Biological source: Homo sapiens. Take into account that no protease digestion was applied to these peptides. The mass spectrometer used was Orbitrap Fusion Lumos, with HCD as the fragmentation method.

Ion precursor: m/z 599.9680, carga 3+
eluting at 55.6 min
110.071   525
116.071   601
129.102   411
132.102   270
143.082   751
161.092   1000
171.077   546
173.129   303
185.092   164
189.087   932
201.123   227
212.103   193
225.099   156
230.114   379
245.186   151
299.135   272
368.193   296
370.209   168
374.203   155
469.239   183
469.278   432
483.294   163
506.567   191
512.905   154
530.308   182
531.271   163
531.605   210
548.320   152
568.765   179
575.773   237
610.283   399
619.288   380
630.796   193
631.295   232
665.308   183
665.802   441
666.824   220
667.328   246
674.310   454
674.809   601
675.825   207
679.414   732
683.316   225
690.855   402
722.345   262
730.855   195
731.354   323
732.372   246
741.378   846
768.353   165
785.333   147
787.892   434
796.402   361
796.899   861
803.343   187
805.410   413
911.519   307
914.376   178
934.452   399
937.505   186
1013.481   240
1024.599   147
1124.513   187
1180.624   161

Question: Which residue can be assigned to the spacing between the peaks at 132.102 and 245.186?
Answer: The two peaks differ by 113.084; this matches leucine or isoleucine (L/I), residue mass 113.084.

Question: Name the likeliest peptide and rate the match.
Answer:
  STQTAEDKEEPLHSII - 0.99

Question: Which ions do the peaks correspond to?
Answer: 161.092 [a2]; 189.087 [b2]; 796.899 [y14-NH3 2+]; 741.378 [y13 2+]; 679.414 [y6]; 171.077 [b2-H2O]; 110.071 [imm. H]; 469.278 [y4]; 805.410 [y14 2+]; 690.855 [y12 2+]; 230.114 [internal TQ]; 796.402 [y14-H2O 2+]; 173.129 [internal SI-CO]; 299.135 [b3-H2O]; 132.102 [y1]; 732.372 [y13-H2O 2+]; 201.123 [internal SI]; 212.103 [internal TQ-H2O]; 937.505 [y8]; 665.308 [b12 2+]; 768.353 [b14-H2O 2+]; 1180.624 [y10]; 225.099 [internal HS]; 548.320 [internal PLHSI]; 245.186 [y2]

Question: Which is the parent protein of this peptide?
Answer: Heat shock protein 75 kDa, mitochondrial (TRAP1, Q12931), residues 60 to 75.